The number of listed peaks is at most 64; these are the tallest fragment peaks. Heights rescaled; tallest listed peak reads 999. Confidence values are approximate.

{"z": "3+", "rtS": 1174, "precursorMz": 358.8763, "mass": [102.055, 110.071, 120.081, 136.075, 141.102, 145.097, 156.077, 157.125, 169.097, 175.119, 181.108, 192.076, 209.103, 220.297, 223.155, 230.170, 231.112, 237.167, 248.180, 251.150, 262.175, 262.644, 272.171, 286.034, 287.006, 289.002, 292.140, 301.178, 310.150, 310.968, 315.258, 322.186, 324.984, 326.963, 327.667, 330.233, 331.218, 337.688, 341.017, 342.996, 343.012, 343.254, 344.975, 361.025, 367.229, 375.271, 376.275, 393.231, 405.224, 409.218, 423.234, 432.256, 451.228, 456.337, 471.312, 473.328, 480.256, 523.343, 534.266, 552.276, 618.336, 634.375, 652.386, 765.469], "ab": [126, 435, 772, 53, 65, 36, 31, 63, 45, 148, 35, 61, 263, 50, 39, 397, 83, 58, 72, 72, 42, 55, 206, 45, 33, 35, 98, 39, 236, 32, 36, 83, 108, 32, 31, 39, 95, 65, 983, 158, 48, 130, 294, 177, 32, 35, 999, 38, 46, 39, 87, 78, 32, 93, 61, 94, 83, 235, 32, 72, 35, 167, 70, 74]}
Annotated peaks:
- y1+, 376.275
- y2+, 523.343
- y2++, 262.175
- y3+, 652.386
- y4+, 765.469
- b3+, 310.150
- b4+, 423.234
- b5+, 552.276
- y3-H2O+, 634.375
- b3-H2O+, 292.140
- b4-H2O+, 405.224
- b5-H2O+, 534.266
- a2+, 145.097
- internal AH-CO, 181.108
- internal AH, 209.103
- internal HL-CO, 223.155
- internal HL, 251.150
- internal AHL, 322.186
- internal AHLE, 451.228
- imm. E, 102.055
- imm. H, 110.071
- imm. F, 120.081
- tag ion, 230.170
First choice: TAHLEFK(tmt) - high
Elemental formula: C47[13C]4H80N11[15N]O13
Monoisotopic mass: 1073.6072 Da
Error: -0.2 ppm
Explained intensity: 53%
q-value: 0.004
From protein: Protein translocase subunit SecD (secD, A0A6P1ZJF9)
Residues: 205-211
Species: Oceanidesulfovibrio marinus
Residues whose order the peaks leave open: T1-H3

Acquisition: The origin of the sample is Oceanidesulfovibrio marinus. Sample conditions: run type: fraction series; strain: CS1; material: cells. Digested with trypsin. MS/MS on Q Exactive Plus, fragmentation by HCD.